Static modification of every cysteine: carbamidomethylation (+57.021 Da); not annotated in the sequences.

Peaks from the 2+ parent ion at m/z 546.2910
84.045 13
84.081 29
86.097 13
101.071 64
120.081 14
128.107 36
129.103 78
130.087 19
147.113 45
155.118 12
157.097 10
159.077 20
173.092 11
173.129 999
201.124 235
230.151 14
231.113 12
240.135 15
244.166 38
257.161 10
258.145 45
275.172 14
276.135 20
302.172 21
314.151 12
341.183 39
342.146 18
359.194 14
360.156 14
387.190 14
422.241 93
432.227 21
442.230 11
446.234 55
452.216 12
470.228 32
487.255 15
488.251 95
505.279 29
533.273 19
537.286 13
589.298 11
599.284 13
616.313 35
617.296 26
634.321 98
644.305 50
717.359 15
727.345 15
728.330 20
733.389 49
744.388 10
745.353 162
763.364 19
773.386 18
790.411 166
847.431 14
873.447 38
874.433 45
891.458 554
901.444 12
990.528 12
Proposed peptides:
1) SIGNIFTN(+0.98)PK | good
2) SIGN(+0.98)IFTNPK | speculative
Same sequence; the site is what is uncertain.
Modified residues: deamidation on N8
Chemical formula: C49H78N12O16
Theoretical neutral mass: 1090.5659 Da
Explained intensity: 65%
Bond coverage: 5 of 9
Assigned peaks (first sequence): {"Imm-K-NH3": 84.081, "Imm-L/I": 86.097, "Imm-F": 120.081, "y1-H2O+": 129.103, "y1-NH3+": 130.087, "y1+": 147.113, "a2+": 173.129, "b2+": 201.124, "a3+": 230.151, "b3-H2O+": 240.135, "y2+": 244.166, "b3+": 258.145, "y3-H2O+": 341.183, "y3+": 359.194, "internal GNIF": 432.227, "y4-H2O+": 442.230, "y8++": 446.234, "precursor-H2O++": 537.286, "y5-H2O+": 589.298, "b7+": 733.389, "y8-H2O+": 873.447, "y8-NH3+": 874.433, "y8+": 891.458}

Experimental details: This sample is of Borreliella burgdorferi origin. Experimental condition: run type: fraction series; strain: B31-5A4; extract: total proteome, high pH reversed-phase fractionation; fraction: fraction 1.